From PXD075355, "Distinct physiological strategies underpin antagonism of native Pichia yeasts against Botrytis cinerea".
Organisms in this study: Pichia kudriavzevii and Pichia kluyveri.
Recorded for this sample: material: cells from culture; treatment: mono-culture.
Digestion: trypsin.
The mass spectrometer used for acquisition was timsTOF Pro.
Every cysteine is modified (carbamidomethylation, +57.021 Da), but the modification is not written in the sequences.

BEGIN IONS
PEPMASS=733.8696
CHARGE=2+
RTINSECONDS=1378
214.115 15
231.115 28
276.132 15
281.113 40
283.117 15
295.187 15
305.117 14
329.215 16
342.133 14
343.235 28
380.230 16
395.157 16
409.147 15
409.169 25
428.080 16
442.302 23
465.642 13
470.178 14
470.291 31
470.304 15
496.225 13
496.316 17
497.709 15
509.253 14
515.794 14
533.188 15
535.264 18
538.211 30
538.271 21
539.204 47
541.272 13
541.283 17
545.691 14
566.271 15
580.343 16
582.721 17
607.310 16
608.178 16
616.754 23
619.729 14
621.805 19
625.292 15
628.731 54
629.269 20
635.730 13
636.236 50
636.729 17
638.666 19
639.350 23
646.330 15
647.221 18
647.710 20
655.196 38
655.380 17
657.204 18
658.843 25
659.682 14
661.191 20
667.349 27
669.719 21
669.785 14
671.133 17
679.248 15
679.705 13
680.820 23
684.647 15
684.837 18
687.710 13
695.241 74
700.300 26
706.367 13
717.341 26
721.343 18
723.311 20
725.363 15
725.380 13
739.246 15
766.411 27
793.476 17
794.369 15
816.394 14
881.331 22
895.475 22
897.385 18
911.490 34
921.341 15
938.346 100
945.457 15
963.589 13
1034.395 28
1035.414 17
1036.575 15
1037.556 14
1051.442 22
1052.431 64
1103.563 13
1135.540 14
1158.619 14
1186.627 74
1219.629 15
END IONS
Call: IGSIVANQQFQFD
Estimated confidence: about even
Observed mass: 1465.725 Da
Fragment matches:
281.113 → y2
409.169 → y3
442.302 → a5
470.291 → b5
539.204 → y4-NH3
655.380 → b7
725.363 → p-NH3 2+
766.411 → b8-NH3
911.490 → b9
1158.619 → a11
1186.627 → b11